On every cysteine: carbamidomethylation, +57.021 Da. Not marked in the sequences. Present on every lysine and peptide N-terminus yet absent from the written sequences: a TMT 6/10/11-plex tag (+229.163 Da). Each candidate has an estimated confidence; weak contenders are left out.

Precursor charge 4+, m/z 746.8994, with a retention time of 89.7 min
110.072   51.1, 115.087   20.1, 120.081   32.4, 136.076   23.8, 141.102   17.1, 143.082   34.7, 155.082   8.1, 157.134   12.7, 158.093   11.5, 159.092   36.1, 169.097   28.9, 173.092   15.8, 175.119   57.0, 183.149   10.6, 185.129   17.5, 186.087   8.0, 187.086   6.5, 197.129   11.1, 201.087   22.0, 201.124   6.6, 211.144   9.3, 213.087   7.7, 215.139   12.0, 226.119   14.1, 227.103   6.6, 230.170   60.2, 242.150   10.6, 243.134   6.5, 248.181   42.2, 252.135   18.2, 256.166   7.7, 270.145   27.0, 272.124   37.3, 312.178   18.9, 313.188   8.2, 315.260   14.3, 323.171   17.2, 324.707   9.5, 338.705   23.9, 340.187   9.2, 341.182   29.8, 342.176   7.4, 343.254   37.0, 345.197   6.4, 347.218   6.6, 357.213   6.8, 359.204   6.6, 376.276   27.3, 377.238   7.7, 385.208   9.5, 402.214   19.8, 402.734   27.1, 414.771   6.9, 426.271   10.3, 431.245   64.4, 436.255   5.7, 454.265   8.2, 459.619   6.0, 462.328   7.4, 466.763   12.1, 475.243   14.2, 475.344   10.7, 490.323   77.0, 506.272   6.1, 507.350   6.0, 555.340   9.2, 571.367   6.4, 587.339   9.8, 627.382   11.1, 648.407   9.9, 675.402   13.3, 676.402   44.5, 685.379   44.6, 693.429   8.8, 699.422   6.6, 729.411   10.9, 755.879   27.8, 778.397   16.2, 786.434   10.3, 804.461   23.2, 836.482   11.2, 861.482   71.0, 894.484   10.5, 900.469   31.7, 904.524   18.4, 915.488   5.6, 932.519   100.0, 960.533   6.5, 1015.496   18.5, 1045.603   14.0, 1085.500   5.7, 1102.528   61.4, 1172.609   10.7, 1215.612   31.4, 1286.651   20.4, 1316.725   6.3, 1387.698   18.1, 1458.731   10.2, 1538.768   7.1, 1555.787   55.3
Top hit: IFWQGAIAAEIPATALSDNTPIYHR
Conf.: very strong
Elemental formula: C135[13C]4H211N34[15N]O38
Error: -2.5 ppm
Intensity explained: 74%
Bonds covered: 21 of 24
Species: Synechococcus elongatus
Ion assignments:
| m/z | ion |
|---|---|
| 110.07 | imm(H) |
| 115.09 | internal-AA-CO |
| 120.08 | imm(F) |
| 136.08 | imm(Y) |
| 141.10 | internal-PA-CO |
| 143.08 | internal-AA |
| 155.08 | internal-AT-H2O |
| 157.13 | internal-AI-CO |
| 158.09 | y1-NH3+ |
| 159.09 | imm(W) |
| 169.10 | internal-PA |
| 173.09 | internal-AT |
| 175.12 | y1+ |
| 183.15 | internal-IP-CO |
| 185.13 | internal-AI |
| 186.09 | internal-QG |
| 201.09 | internal-AE |
| 201.12 | internal-LS |
| 211.14 | internal-IP |
| 215.14 | internal-EI-CO |
| 230.17 | whole tag |
| 242.15 | internal-GAI |
| 243.13 | internal-EI |
| 252.14 | internal-PAT-H2O |
| 256.17 | internal-AIA |
| 270.15 | internal-PAT |
| 272.12 | internal-AAE |
| 312.18 | y2+ |
| 313.19 | internal-GAIA |
| 315.26 | a1+ |
| 340.19 | internal-EIP |
| 341.18 | internal-PATA |
| 343.25 | b1+ |
| 357.21 | internal-ATAL |
| 385.21 | y6-NH3++ |
| 454.27 | internal-PATAL |
| 462.33 | a2+ |
| 475.24 | y3+ |
| 490.32 | b2+ |
| 648.41 | a3+ |
| 676.40 | b3+ |
| 685.38 | y5+ |
| 778.40 | y14++ |
| 786.43 | y6+ |
| 804.46 | b4+ |
| 861.48 | b5+ |
| 900.47 | y7+ |
| 904.52 | a6+ |
| 915.49 | b6-NH3+ |
| 932.52 | b6+ |
| 1015.50 | y8+ |
| 1045.60 | b7+ |
| 1085.50 | y9-NH3+ |
| 1102.53 | y9+ |
| 1215.61 | y10+ |
| 1286.65 | y11+ |
| 1316.73 | b10+ |
| 1387.70 | y12+ |
| 1458.73 | y13+ |
| 1538.77 | y14-NH3+ |
| 1555.79 | y14+ |

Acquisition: Sample organism: Synechococcus elongatus PCC 7942 = FACHB-805. Experimental condition: strain: PCC 7942; method: TMT labelling, nanoLC-MS/MS Q Exactive HF-X, HCD DDA; mixed conditions: uninduced, 2 h induced, 4 h induced degron system (3 replicates each). Digestion was done with trypsin.